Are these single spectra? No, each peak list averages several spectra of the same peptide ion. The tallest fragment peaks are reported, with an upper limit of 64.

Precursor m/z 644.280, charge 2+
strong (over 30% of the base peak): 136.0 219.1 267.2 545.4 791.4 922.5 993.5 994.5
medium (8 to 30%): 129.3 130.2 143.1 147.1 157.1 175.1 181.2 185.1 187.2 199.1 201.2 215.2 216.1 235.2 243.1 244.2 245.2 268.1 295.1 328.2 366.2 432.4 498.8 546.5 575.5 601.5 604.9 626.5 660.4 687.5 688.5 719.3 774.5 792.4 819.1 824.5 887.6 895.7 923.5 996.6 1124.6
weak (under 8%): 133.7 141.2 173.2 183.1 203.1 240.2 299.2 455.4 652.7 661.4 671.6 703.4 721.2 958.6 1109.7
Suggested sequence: YMAMMDLQER, probability 0.99
Modifications: none
Chemical formula: C53H86N14O17S3
Residues whose order the peaks leave open: Q8-E9
Annotated peaks: y1 +R (175.1) | y3 +QE (432.4) | y4 +L (545.4) | y5 +D (660.4) | y6 +M (791.4) | y7 +M (922.5) | y8 +A (993.5) | y9 +M (1124.6) | b2 +YM (295.1) | b3 +A (366.2) | y1-H2O (157.1) | a2 (267.2) | y4 M+1 (546.5) | y5 M+1 (661.4) | y6 M+1 (792.4) | y7 M+1 (923.5) | y8 M+1 (994.5)

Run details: The sample derives from Zea mays. Method used for fragmentation: HCD. Low-resolution MS/MS; allow 0.5 m/z on fragment masses.